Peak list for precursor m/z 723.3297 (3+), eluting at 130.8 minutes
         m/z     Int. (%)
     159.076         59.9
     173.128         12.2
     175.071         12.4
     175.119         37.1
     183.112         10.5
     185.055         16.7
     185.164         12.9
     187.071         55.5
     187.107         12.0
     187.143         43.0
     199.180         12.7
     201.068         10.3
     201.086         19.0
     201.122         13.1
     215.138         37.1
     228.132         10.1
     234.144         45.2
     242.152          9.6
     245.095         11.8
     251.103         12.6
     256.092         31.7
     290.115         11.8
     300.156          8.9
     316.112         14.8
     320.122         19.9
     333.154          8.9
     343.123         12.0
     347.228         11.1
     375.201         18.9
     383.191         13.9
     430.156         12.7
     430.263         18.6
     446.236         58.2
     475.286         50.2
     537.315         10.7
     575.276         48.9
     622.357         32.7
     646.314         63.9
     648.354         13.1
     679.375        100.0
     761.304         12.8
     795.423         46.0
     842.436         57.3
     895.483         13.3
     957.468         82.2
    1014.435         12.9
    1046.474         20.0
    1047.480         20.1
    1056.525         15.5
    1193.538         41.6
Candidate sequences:
1. DSASSYSVGEEVDYGFGAISK, probability 0.90
Calculated mass: 2166.9593 Da | Precursor mass error: +3.7 ppm | Bond coverage: 8 of 20 | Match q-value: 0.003 | Species: Saccharomyces cerevisiae | Residues whose order the peaks leave open: D1-E11, G17-A18, S20-K21
Peaks accounted for: a2+ at 175.071 | b2-H2O+ at 185.055 | y4-NH3++ at 201.122 | y2+ at 234.144 | internal GAI at 242.152 | b3-H2O+ at 256.092 | internal GEE at 316.112 | internal GFGA at 333.154 | b4-H2O+ at 343.123 | y3+ at 347.228 | b5-H2O+ at 430.156 | y5+ at 475.286 | y6+ at 622.357 | y7+ at 679.375 | y8+ at 842.436 | y9+ at 957.468 | y10+ at 1056.525

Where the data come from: organism=Saccharomyces cerevisiae. Experimental condition: material: whole cell lysate, affinity pulldown eluate; medium: YPD; time: mid-exponential phase. Protease used: trypsin. Instrument for these spectra: Q Exactive.